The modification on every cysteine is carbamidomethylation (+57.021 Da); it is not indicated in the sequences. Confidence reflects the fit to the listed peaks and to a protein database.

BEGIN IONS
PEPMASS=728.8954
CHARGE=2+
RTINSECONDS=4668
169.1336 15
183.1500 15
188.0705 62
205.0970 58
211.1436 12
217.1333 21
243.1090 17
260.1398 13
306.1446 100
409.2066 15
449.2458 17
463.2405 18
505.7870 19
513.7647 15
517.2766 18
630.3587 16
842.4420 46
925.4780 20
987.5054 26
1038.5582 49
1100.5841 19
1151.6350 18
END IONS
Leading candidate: IPFSGKPDPVITW, 99%
Backbone bonds with an ion: 6 of 12
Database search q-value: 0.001
Protein: Titin (Ttn, A2ASS6)
Position in protein: 32838-32850
Neutral mass: 1455.776 Da
Order taken from the database: I1-P2, F3-K6, P7-D8, P9-V10
Annotated peaks:
205.0970: y(1)
306.1446: y(2)
211.1436: b(2)
630.3587: b(6)
842.4420: b(8)
1038.5582: b(10)
1151.6350: b(11)
183.1500: a(2)
409.2066: internal PDPV
517.2766: internal PFSGK

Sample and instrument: The biological material was derived from Mus musculus. Experimental condition: material: soleus muscle fiber sarcoplasm, laser-microdissected; extract: tryptic digest. The protease used was trypsin. The mass spectrometer used for acquisition was Q Exactive.